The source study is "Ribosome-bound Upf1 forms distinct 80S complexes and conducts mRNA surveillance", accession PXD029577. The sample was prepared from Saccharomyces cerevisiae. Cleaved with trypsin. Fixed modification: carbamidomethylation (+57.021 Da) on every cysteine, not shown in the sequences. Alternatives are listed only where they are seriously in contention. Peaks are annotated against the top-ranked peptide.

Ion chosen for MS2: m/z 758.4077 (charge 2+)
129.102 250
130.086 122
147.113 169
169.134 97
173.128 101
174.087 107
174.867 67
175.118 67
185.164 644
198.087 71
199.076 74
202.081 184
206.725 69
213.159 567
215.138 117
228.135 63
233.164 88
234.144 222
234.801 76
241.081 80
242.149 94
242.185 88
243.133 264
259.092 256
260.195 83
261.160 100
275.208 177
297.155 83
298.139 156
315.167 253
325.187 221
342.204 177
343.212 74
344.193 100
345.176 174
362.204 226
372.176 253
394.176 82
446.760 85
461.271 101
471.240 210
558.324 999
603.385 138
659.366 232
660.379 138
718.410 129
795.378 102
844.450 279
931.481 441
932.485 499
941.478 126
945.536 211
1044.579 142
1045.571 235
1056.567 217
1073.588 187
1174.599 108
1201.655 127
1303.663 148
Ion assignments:
147.113,y_1+ +K
275.208,y_2+ +K
603.385,y_5+ +SQL
718.410,y_6+ +D
945.536,y_8+ +NI
1073.588,y_9+ +Q
1201.655,y_10+ +Q
202.081,b_2+ +NS
315.167,b_3+ +L
129.102,y_1-H2O+
130.086,y_1-NH3+
1056.567,y_9-NH3+
297.155,b_3-H2O+
298.139,b_3-NH3+
174.087,a_2+
Suggested sequence: NSLQQNIDSQLKK
Confidence: very high
Could also be: none
Mods: none; Calculated monoisotopic mass: 1514.8053 Da; Precursor mass error: -2.9 ppm; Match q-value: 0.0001; Protein: Aspartate aminotransferase, mitochondrial (AAT1, Q01802); Location: 318-330; Protein's organism: Saccharomyces cerevisiae; Residues whose order the peaks leave open: N1-S2, N6-I7, S9-L11